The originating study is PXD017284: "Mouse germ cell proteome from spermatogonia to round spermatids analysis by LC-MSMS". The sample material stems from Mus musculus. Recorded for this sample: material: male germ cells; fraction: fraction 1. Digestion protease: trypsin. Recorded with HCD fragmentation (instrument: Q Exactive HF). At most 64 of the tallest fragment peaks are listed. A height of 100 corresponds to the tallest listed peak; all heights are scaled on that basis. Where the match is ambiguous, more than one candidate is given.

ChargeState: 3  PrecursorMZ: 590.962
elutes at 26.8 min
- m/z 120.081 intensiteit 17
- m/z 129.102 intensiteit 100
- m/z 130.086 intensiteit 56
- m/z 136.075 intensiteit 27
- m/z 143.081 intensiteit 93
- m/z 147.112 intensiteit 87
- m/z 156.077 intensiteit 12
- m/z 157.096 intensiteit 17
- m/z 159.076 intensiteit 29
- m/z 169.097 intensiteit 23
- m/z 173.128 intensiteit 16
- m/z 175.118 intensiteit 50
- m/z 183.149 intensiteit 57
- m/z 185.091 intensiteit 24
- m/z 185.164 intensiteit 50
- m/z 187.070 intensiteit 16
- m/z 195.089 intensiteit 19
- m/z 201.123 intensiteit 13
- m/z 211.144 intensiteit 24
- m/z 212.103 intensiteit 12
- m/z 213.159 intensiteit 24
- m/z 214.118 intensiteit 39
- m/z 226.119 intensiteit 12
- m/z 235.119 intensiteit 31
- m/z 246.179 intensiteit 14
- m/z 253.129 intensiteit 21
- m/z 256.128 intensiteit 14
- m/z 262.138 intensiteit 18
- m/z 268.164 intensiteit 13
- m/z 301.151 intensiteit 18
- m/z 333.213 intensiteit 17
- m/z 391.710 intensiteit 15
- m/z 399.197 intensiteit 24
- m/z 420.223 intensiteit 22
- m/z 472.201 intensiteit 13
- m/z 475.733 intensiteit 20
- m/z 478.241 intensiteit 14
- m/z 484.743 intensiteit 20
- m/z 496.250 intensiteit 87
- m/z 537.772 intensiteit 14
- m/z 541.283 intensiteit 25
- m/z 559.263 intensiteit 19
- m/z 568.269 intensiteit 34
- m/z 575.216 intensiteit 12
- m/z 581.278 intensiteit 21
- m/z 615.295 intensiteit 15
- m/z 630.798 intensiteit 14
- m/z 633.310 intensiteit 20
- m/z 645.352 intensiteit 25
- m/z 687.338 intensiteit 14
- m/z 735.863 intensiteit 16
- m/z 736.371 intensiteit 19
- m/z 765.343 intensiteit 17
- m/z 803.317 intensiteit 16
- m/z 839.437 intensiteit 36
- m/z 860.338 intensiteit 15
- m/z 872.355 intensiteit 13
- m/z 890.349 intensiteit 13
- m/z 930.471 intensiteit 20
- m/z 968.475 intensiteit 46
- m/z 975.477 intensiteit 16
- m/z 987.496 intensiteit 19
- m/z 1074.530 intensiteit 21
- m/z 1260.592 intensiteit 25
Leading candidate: AAASPLGESGPSIHPHDK [very high, 99%]
Mods: none
Molecular formula: C76H119N23O26
Calculated mass: 1769.8697 Da
Bond coverage: 13 of 17
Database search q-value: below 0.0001
Source protein: RNA polymerase II subunit A C-terminal domain phosphatase (Ctdp1, Q7TSG2)
Species: Mus musculus
Observed mass: 1769.864 Da
Fragment matches: 129.102 y(1)-H2O; 130.086 y(1)-NH3; 143.081 b(2); 147.112 y(1); 214.118 b(3); 256.128 ASP internal; 262.138 y(2); 268.164 PLG internal; 301.151 b(4); 399.197 y(3); 478.241 y(4)-H2O; 496.250 y(4); 537.772 y(10)^2; 615.295 y(5)-H2O; 630.798 y(12)^2; 633.310 y(5); 687.338 y(13)^2; 735.863 y(14)^2; 736.371 y(14)^2+i; 930.471 y(8); 987.496 y(9); 1074.530 y(10); 1260.592 y(12)